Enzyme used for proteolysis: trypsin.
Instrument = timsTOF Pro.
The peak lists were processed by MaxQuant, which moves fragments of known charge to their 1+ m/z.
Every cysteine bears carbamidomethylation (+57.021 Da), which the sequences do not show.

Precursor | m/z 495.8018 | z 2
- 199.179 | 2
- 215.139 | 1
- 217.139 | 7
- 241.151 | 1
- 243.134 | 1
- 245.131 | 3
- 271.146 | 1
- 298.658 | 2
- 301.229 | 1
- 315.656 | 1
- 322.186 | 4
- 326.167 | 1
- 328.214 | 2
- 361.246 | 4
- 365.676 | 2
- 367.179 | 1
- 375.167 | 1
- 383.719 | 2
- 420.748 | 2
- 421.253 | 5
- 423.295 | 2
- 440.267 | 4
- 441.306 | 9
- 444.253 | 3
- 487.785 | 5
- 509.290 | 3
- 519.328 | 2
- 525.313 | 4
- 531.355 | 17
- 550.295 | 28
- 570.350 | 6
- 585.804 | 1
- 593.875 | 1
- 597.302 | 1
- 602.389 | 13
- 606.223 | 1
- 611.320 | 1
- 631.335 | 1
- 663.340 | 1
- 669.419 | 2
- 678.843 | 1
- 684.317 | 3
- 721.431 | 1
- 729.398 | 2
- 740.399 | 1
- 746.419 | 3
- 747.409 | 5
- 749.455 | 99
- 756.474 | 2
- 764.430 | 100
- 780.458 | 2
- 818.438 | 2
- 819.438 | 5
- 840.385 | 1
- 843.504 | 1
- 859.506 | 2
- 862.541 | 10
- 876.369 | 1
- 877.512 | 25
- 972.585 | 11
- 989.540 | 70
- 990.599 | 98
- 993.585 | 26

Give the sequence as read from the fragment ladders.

Precursor m/z = 495.8018, charge = 2+, neutral mass = 989.589 Da.

y series, reading in from the C-terminus, initial value water plus a proton (19.018):
y2 322.186: +303.168 = a gap, perhaps F + R
y3 421.253: +99.067 = V
y4 550.295: +129.042 = E
y ion 764.430: +214.135 = a gap, perhaps L/I + T
y ion 877.512: +113.082 = L/I
From the final y ion to the full peptide (MH+): 113.08 = L/I

b ladder from the N-terminus, baseline proton = 1.007:
b ion 441.306: +440.299 = a gap, left open
b ion 570.350: +129.044 = E
b ion 669.419: +99.069 = V
From: last b ion; to: whole peptide (MH+ - H2O); difference: 303.17 = a gap, perhaps F + R

So far the sequence reads LL[214.135]EV[303.168], with masses in place of the unread parts. Any L could be I.

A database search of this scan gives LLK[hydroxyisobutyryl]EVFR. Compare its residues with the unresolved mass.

Gap 214.135 -> K[hydroxyisobutyryl] (214.132)
Gap 303.168 -> FR (303.170)
The whole peptide comes to 989.591 Da, against 989.589 measured.

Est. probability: 0.90
Peak identities:
- 322.19: y2
- 421.25: y3
- 550.30: y4
- 764.43: y5
- 877.51: y6
- 441.31: b3
- 570.35: b4
- 669.42: b5
- 746.42: y5-H2O
- 747.41: y5-NH3
- 859.51: y6-H2O
- 423.30: b3-H2O
- 199.18: a2
- 990.60: precursor